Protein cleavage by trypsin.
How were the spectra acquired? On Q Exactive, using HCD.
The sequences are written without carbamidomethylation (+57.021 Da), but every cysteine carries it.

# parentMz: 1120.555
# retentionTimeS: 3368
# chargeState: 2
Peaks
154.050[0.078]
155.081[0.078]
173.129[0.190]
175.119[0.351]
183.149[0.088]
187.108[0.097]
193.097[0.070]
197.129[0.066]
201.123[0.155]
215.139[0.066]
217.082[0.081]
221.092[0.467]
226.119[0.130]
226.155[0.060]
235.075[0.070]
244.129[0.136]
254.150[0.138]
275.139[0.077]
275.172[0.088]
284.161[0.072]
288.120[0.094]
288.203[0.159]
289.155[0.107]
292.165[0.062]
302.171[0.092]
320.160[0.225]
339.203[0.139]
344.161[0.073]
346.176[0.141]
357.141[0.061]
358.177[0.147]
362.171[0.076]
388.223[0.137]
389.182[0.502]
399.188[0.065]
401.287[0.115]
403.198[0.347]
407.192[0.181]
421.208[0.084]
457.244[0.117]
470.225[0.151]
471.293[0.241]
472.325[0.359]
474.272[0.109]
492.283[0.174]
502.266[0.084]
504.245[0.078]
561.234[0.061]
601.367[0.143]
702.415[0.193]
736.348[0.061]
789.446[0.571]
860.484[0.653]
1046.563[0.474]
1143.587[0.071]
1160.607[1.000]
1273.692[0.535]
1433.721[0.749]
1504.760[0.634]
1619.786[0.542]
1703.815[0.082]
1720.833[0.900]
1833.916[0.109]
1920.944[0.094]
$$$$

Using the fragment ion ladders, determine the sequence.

The precursor sits at m/z 1120.555 with charge 2+, so the neutral mass is 2239.095 Da.

y series, C-terminal residue first, counted from water plus a proton (19.018):
y1 175.119: +156.101 = R
y2 288.203: +113.084 = L/I
y3 401.287: +113.084 = L/I
y4 472.325: +71.038 = A
y5 601.367: +129.042 = E
y6 702.415: +101.048 = T
y7 789.446: +87.031 = S
y8 860.484: +71.038 = A
y9 1046.563: +186.079 = W
y10 1160.607: +114.044 = N
y11 1273.692: +113.085 = L/I
y12 1433.721: +160.029 = C(+57.02)
y13 1504.760: +71.039 = A
y14 1619.786: +115.026 = D
y15 1720.833: +101.047 = T
y16 1833.916: +113.083 = L/I
y17 1920.944: +87.028 = S
From the last y ion to the intact peptide (MH+): 319.16 = a gap (could be R + Y, in either order)

b ladder (N-terminus first), start = proton (1.007):
b2 221.092: +220.085 = a gap (could be G + Y, in either order)
b3 320.160: +99.068 = V
b4 407.192: +87.032 = S
b(n) 736.348: +329.156 = a gap, left open

What the steps support is <220.085>VSLTDACLNWASTEALLR; they leave the rest open. Mass does not tell L from I, so L stands for either.

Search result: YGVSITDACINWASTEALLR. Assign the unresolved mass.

The gap of 220.085 is YG, calculated 220.085.
Whole peptide: calculated 2239.094 Da, measured 2239.095.

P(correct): 0.99
What each peak is:
| m/z | ion |
|---|---|
| 1160.61 | y10 |
| 1720.83 | y15 |
| 1433.72 | y12 |
| 860.48 | y8 |
| 1504.76 | y13 |
| 789.45 | y7 |
| 1619.79 | y14 |
| 1273.69 | y11 |
| 389.18 | b4-H2O |
| 1046.56 | y9 |
| 221.09 | b2 |
| 472.33 | y4 |
| 175.12 | y1 |
| 320.16 | b3 |
| 702.42 | y6 |
| 173.13 | int SI-CO |
| 407.19 | b4 |
| 288.20 | y2 |
| 201.12 | int SI |
| 601.37 | y5 |
| 244.13 | int GVS |
| 226.12 | int GVS-H2O |
| 401.29 | y3 |
| 1833.92 | y16 |
| 187.11 | int VS |
| 1920.94 | y17 |
| 288.12 | int TDA |
| 302.17 | int SIT |
| 502.27 | b5-H2O |
| 1703.82 | y15-NH3 |
| 217.08 | int TD |
| 284.16 | int SIT-H2O |
| 1143.59 | y10-NH3 |
| 193.10 | a2 |
| 197.13 | int IT-H2O |
| 215.14 | int IT |
| 292.17 | a3 |
| 736.35 | b7 |